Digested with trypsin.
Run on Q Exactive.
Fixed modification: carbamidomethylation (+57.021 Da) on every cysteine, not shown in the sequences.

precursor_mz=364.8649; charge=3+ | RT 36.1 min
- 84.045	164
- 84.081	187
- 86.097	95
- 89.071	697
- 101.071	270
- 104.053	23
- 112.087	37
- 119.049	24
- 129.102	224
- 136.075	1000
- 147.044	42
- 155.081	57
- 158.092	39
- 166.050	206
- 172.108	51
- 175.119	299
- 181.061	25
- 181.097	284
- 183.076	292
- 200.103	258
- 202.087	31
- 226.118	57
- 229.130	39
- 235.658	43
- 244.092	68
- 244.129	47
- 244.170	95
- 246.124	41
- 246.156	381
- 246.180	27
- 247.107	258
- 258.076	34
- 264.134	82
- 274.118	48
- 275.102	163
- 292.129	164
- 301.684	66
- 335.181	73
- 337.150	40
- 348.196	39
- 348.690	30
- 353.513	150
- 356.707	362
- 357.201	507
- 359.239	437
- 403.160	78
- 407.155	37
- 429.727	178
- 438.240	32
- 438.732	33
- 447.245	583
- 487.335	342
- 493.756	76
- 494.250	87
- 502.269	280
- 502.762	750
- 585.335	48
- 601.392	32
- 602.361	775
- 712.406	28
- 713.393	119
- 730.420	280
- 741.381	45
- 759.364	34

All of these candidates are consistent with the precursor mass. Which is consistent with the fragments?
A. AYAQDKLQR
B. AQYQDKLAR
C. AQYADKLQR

Option B.

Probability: 0.99
Matched peaks: 84.05 = Q-NH3 immonium, 84.08 = K-NH3 immonium, 86.10 = L/I immonium, 101.07 = Q immonium, 112.09 = R-NH3 immonium, 136.08 = Y immonium, 158.09 = y1-NH3, 172.11 = a2, 175.12 = y1, 183.08 = b2-NH3, 200.10 = b2, 229.13 = y2-NH3, 235.66 = y4-NH3(2+), 244.09 = internal QD, 244.13 = internal DK, 244.17 = y4(2+), 246.16 = y2, 264.13 = internal QY-CO, 292.13 = internal QY, 301.68 = y5(2+), 356.71 = y6-H2O(2+), 357.20 = y6-NH3(2+), 359.24 = y3, 407.16 = internal YQD, 438.24 = y7-H2O(2+), 438.73 = y7-NH3(2+), 447.25 = y7(2+), 487.34 = y4, 502.27 = y8-H2O(2+), 502.76 = y8-NH3(2+), 585.34 = y5-NH3, 602.36 = y5, 712.41 = y6-H2O, 713.39 = y6-NH3, 730.42 = y6